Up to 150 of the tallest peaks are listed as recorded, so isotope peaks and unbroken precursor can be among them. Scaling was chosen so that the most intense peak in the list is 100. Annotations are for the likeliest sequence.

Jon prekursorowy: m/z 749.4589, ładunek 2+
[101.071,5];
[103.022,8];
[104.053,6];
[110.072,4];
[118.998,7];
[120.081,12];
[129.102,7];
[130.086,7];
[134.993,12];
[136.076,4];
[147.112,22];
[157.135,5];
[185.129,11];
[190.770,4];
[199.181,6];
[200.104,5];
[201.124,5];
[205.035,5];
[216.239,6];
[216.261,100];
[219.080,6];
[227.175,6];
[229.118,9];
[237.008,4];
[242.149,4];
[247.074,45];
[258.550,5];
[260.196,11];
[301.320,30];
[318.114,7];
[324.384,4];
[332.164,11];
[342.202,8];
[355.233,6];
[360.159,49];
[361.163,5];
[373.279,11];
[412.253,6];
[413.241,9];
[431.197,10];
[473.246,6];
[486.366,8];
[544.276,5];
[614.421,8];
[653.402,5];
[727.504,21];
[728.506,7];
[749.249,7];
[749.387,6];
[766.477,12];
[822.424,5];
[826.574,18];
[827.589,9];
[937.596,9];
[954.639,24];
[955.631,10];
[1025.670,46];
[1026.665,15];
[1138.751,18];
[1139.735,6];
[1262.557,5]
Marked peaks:
- 147.112: y1
- 260.196: y2
- 373.279: y3
- 486.366: y4
- 614.421: y5
- 727.504: y6
- 826.574: y7
- 954.639: y8
- 1025.670: y9
- 1138.751: y10
- 247.074: b2
- 360.159: b3
- 473.246: b4
- 544.276: b5
- 129.102: y1-H2O
- 130.086: y1-NH3
- 937.596: y8-NH3
- 219.080: a2
- 332.164: a3
- 157.135: internal-LA-CO
- 185.129: internal-LA
- 199.181: internal-IL-CO
- 200.104: internal-AQ
- 201.124: internal-DI-CO
- 227.175: internal-IL
- 229.118: internal-DI
- 242.149: internal-LQ
- 342.202: internal-DIL
- 355.233: internal-LQI
- 412.253: internal-LAQV
- 413.241: internal-DILA
- 101.071: imm Q
- 104.053: imm M
- 361.163: b3 isotope
- 728.506: y6 isotope
- 1026.665: y9 isotope
Candidate: MDILAQVLQILLK
Confidence: high, 99%
Could also be: none in contention
Mods: none
Chemical formula: C69H124N16O18S
Calculated monoisotopic mass: 1496.9000 Da
Share of listed intensity explained: 61%
Cleavages seen: 11 of 12
Protein's organism: Mus musculus
Precursor neutral mass: 1496.903 Da
Order not fixed by the main ion series: M1-D2

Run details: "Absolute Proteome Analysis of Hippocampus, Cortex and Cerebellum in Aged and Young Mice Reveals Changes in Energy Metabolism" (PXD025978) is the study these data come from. Sample organism: Mus musculus. Sample details: strain: C57BL/10J; extract: SDS lysate, MED FASP LysC and trypsin digest. Digestion was done with trypsin. Spectra from Q Exactive HF, fragmentation method HCD.